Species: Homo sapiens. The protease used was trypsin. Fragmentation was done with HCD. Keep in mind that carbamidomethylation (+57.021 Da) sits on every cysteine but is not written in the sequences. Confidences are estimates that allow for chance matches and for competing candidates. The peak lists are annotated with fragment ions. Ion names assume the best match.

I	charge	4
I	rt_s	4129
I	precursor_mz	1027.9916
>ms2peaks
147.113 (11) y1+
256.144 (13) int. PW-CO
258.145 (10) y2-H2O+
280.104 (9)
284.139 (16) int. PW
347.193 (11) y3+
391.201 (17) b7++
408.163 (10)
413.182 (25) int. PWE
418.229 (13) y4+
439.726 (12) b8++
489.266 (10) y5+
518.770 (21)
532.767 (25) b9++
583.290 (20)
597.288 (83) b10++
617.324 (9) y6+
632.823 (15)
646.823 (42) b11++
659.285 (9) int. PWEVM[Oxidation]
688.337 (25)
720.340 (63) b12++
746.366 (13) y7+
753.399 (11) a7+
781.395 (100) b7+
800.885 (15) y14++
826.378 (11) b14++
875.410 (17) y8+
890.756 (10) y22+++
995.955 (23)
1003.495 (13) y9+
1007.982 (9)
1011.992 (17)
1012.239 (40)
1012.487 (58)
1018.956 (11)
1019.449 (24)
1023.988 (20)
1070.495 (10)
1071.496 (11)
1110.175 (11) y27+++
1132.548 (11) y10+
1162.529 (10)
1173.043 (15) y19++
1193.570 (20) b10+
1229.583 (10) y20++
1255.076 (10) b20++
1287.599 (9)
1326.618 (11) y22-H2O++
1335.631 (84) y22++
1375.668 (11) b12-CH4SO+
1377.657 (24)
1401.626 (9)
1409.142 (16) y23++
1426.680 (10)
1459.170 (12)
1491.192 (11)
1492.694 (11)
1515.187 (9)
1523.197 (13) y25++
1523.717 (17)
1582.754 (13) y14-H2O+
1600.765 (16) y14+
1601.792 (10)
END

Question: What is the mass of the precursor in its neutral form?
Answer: 4107.937 Da = 4 × (m/z − 1.00728).

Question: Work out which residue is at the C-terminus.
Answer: It is lysine (K).

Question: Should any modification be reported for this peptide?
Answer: Yes, it carries oxidation on M12.

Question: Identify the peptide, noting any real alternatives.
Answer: GTISREHPWEVM[Oxidation]PDLYFYRDPEEIEKEEQAAAEK
Est. probability: 99%

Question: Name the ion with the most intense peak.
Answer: Ion: b7+. m/z: 781.395. Corresponds to the first 7 residues (GTISREH), charge 1+.